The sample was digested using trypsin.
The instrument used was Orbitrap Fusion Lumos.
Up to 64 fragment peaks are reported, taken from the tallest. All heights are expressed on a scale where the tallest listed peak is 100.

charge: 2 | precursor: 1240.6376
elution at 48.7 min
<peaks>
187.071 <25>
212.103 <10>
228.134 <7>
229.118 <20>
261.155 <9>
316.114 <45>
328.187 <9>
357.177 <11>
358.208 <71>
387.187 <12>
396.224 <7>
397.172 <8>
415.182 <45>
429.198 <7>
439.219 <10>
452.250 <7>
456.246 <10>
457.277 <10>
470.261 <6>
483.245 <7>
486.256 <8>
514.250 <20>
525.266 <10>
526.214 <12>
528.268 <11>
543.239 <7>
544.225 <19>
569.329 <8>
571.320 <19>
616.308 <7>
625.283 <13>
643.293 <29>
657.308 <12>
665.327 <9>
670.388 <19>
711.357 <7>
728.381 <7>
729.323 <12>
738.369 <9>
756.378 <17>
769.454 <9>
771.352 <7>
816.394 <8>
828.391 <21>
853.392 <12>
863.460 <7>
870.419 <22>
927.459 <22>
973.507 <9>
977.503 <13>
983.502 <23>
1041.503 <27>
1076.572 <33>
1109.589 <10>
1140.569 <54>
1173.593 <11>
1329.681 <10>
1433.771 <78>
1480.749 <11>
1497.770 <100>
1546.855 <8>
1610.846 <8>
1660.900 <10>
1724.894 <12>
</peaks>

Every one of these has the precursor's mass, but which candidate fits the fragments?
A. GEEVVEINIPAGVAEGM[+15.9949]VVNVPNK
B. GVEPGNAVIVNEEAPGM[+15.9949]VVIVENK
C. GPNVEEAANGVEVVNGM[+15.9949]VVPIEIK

Candidate A, GEEVVEINIPAGVAEGM[+15.9949]VVNVPNK.

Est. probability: 0.99
Ion assignments: 187.071 (b2); 212.103 (internal PN); 228.134 (internal IN); 229.118 (internal EV); 261.155 (y2); 316.114 (b3); 328.187 (internal EVV); 357.177 (internal EIN); 358.208 (y3); 387.187 (a4); 396.224 (internal NIPA); 397.172 (b4-H2O); 415.182 (b4); 456.246 (internal VEIN); 457.277 (y4); 470.261 (internal EINI); 486.256 (a5); 514.250 (b5); 525.266 (internal PAGVAE); 571.320 (y5); 625.283 (b6-H2O); 643.293 (b6); 670.388 (y6); 728.381 (a7); 738.369 (b7-H2O); 756.378 (b7); 769.454 (y7); 853.392 (b8-NH3); 870.419 (b8); 973.507 (y9); 983.502 (b9); 1109.589 (y11-CH4SO); 1173.593 (y11); 1329.681 (y13); 1433.771 (y15-CH4SO); 1480.749 (y15-NH3); 1497.770 (y15); 1546.855 (y16-CH4SO); 1610.846 (y16); 1660.900 (y17-CH4SO); 1724.894 (y17)